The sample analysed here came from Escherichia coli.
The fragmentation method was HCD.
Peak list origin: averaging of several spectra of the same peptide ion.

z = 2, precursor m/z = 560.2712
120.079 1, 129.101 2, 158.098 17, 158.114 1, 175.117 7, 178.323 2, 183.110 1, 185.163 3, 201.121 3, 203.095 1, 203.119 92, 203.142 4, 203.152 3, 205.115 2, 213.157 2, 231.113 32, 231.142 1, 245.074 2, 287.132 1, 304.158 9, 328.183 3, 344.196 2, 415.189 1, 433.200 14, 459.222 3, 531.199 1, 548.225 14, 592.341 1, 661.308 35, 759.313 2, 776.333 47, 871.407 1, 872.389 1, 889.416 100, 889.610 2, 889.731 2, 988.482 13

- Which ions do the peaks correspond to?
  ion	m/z
y7	889.416
a2	203.119
y6	776.333
y5	661.308
b2	231.113
y4	548.225
y3	433.200
y8	988.482
y2	304.158
y1	175.117
b4	459.222
internal VL-CO	185.163
internal VLD	328.183
b3	344.196
y6-NH3	759.313
internal VL	213.157
internal DE	245.074
y7-NH3	872.389
y2-NH3	287.132
y7-H2O	871.407
y4-NH3	531.199
y3-H2O	415.189

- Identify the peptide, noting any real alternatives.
  1) MVLDIDEER | 99%

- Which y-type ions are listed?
  y1, y2, y3, y4, y5, y6, y7 and y8.

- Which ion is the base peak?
  Peak m/z 889.416 -> y7: the last 7 residues (LDIDEER), charge 1+.

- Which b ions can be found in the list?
  b2, b3 and b4.